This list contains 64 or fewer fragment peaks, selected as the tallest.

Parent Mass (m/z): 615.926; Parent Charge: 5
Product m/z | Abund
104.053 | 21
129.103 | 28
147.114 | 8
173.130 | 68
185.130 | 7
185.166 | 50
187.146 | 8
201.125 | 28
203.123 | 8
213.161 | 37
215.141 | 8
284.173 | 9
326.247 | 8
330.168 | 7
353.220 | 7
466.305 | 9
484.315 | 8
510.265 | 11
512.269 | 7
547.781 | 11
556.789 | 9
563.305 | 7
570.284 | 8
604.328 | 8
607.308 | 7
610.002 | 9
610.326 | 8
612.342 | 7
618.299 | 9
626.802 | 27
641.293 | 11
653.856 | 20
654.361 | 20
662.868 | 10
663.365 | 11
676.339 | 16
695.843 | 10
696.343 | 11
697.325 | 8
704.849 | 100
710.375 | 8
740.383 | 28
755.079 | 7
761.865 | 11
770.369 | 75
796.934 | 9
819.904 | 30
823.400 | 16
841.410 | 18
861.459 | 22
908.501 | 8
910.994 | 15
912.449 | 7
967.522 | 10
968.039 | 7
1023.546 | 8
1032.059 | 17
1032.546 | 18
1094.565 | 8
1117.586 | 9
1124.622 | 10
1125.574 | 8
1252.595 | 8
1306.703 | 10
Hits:
1. VIISAPGKNEDVTIVMGVNDDELRPEHK: very strong, 99%
Mods: none | Monoisotopic mass: 3074.5706 Da | Matched intensity: 67% | Cleavages seen: 15 of 27 | Source protein: Glyceraldehyde-3-phosphate dehydrogenase (gap, A0A4P6HKA0) | Measured neutral mass: 3074.594 Da
Fragment annotation:
104.053 M immonium
129.103 y1-H2O
147.114 y1
173.130 int IS-CO
185.166 a2
187.146 int TI-CO
201.125 int IS
213.161 b2
215.141 int TI
284.173 y2
326.247 b3
466.305 b5-H2O
484.315 b5
510.265 y4
512.269 y8++
612.342 b12++
626.802 y10++
641.293 int PGKNED
653.856 b13-H2O++
654.361 b13-H2O++ M+1
662.868 b13++
663.365 b13++ M+1
676.339 y11++
695.843 y12-H2O++
696.343 y12-NH3++
704.849 y12++
761.865 y13-NH3++
770.369 y13++
819.904 y14++
908.501 y7
1252.595 y10
1306.703 b13-H2O

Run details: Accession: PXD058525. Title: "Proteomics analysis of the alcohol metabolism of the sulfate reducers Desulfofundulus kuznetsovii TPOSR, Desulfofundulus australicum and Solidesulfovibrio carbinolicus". Protease: trypsin. The measurements used Orbitrap Exploris 480 as the mass spectrometer and HCD for fragmentation.